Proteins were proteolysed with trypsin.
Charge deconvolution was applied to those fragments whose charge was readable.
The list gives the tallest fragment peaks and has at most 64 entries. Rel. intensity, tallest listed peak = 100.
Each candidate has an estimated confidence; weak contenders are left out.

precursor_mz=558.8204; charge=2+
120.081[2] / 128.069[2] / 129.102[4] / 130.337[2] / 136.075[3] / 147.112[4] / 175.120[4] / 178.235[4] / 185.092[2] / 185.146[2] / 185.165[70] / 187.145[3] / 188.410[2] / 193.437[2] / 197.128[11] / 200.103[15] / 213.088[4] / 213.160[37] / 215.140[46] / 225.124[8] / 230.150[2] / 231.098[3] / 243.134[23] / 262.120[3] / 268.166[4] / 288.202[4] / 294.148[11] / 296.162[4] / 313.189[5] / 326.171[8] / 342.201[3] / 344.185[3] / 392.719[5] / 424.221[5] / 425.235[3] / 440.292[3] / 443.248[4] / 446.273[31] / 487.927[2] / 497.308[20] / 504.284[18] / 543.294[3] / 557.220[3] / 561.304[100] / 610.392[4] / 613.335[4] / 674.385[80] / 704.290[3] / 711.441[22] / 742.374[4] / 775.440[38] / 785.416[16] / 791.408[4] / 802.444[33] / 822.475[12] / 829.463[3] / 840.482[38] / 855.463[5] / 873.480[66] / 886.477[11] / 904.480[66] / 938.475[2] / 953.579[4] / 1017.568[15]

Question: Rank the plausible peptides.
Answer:
  VLETLGPIM[Oxidation]K (0.99)

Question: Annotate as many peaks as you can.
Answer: y(1)-H2O+ = 129.102, y(1)+ = 147.112, a(2)+ = 185.165, int. TL-CO = 187.145, int. TL-H2O = 197.128, int. ET-H2O = 213.088, b(2)+ = 213.160, int. TL = 215.140, int. LE-H2O = 225.124, y(2)-CH4SO+ = 230.150, int. ET = 231.098, int. LE = 243.134, int. LGP = 268.166, y(2)+ = 294.148, b(3)+ = 342.201, b(4)-H2O+ = 425.235, b(4)+ = 443.248, y(5)-CH4SO+ = 497.308, y(4)+ = 504.284, y(5)+ = 561.304, y(6)-CH4SO+ = 610.392, y(6)+ = 674.385, y(7)-CH4SO+ = 711.441, y(7)+ = 775.440, y(8)-CH4SO+ = 840.482, y(8)-H2O+ = 886.477, y(8)+ = 904.480, y(9)+ = 1017.568

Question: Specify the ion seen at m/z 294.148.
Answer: At m/z 294.148 the ion is y(2)+, which denotes the last 2 residues (MK), charge 1+.

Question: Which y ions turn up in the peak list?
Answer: y1, y2, y4, y5, y6, y7, y8 and y9.

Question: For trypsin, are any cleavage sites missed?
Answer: No site was missed.

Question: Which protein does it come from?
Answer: Xaa-Pro aminopeptidase ApepP isoform X1 (LOC113508972, A0A7E5X445, Trichoplusia ni), residues 654 to 663.